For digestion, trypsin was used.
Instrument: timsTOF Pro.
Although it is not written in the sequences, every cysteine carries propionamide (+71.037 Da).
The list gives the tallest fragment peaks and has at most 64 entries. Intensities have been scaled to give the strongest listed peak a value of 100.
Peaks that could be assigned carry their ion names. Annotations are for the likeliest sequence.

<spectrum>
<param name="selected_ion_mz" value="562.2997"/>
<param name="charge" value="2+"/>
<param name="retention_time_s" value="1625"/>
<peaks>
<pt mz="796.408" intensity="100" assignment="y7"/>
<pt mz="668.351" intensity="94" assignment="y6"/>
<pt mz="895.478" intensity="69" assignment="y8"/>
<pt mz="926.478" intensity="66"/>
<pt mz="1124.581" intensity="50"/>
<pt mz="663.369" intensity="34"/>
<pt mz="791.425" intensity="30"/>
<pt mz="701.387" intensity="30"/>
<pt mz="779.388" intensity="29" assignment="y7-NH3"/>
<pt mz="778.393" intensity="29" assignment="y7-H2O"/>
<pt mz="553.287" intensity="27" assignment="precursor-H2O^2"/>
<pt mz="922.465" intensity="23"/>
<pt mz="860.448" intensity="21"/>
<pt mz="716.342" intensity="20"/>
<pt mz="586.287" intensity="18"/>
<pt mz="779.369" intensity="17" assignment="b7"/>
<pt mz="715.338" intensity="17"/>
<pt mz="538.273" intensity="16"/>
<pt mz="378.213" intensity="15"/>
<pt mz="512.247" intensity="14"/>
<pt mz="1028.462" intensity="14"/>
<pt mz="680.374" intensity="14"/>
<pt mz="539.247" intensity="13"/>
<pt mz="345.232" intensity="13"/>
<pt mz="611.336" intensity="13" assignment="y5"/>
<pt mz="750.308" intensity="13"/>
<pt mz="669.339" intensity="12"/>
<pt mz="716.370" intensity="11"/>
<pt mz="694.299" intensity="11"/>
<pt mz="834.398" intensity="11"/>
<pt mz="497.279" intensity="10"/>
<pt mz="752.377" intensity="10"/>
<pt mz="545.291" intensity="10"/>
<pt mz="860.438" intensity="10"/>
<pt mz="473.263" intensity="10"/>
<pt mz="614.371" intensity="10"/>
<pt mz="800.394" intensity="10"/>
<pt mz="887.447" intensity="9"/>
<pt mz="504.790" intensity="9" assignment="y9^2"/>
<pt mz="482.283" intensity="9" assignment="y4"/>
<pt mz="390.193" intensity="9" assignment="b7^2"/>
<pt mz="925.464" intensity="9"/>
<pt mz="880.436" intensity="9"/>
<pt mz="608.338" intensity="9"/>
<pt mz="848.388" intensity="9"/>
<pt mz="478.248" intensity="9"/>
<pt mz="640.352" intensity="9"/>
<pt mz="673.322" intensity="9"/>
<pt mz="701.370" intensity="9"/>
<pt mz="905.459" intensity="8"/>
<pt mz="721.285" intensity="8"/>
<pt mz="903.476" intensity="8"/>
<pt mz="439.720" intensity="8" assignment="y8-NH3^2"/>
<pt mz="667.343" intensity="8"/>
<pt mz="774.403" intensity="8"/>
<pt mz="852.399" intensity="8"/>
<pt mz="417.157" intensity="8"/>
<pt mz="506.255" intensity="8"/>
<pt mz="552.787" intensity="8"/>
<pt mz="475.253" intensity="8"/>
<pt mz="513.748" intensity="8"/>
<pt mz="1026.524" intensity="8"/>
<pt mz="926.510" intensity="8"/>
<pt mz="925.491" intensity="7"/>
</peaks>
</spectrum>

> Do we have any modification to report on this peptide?
The answer is no.

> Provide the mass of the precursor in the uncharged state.
(m/z − 1.00728) × 2 = 1122.585 Da.

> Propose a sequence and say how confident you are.
DLVQGEHLGR, probability 99%

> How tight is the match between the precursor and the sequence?
Calc. m/z 562.2964, error +5.9 ppm.

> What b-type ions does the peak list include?
b7.

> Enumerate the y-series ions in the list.
y4, y5, y6, y7, y8 and y9.

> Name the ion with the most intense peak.
m/z 796.408: y7, the last 7 residues (QGEHLGR), charge 1+.